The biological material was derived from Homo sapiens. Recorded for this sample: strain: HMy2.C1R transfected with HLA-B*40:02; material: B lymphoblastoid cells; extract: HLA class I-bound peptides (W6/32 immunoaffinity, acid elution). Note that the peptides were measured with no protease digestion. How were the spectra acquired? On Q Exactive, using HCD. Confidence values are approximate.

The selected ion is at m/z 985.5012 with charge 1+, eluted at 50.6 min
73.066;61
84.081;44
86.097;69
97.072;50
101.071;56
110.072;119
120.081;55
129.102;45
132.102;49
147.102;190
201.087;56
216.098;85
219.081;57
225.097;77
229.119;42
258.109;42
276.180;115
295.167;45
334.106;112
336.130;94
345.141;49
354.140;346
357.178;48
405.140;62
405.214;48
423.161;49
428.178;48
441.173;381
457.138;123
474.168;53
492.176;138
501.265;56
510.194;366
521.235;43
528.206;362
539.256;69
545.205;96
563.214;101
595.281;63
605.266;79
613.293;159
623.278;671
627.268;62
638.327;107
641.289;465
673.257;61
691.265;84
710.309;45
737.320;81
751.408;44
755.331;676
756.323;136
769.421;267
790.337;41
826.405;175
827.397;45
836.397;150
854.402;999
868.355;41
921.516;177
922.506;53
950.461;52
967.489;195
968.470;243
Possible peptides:
  SEHSSINVL: probable, 90%
Mods: none
Elemental formula: C41H68N12O16
Theoretical neutral mass: 984.4876 Da
Intensity explained: 66%
Bond coverage: 7 of 8
Protein: Afadin- and alpha-actinin-binding protein (SSX2IP, Q9Y2D8)
Species: Homo sapiens
Order not fixed by the main ion series: S1-E2
Assignments:
86.097: immonium L/I
110.072: immonium H
132.102: y1
225.097: int. HS
354.140: b3
423.161: b4-H2O
441.173: b4
510.194: b5-H2O
528.206: b5
613.293: a6
623.278: b6-H2O
641.289: b6
737.320: b7-H2O
751.408: y7-H2O
755.331: b7
769.421: y7
826.405: a8
836.397: b8-H2O
854.402: b8
967.489: prec-H2O
968.470: prec-NH3